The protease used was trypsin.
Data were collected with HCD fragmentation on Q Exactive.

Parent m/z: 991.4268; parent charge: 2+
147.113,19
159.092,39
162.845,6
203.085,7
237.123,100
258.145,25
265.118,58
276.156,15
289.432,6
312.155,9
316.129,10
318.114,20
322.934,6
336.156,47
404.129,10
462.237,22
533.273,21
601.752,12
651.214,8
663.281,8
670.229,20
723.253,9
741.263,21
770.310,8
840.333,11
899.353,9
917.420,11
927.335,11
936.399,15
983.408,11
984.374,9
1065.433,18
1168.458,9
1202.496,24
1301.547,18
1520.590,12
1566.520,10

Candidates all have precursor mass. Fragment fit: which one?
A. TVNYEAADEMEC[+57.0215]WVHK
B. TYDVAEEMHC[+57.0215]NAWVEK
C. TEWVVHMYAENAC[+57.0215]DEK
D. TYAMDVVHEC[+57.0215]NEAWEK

Pick D, TYAMDVVHEC[+57.0215]NEAWEK.

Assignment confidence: confident
Peak labels: y1 at 147.113 | Imm-W at 159.092 | int AM at 203.085 | a2 at 237.123 | y2-H2O at 258.145 | b2 at 265.118 | y2 at 276.156 | int WE at 316.129 | int AMD at 318.114 | b3 at 336.156 | y3 at 462.237 | y4 at 533.273 | y9^2+ at 601.752 | b6-H2O at 663.281 | b8 at 917.420 | y7 at 936.399 | y8 at 1065.433 | y9 at 1202.496 | y10 at 1301.547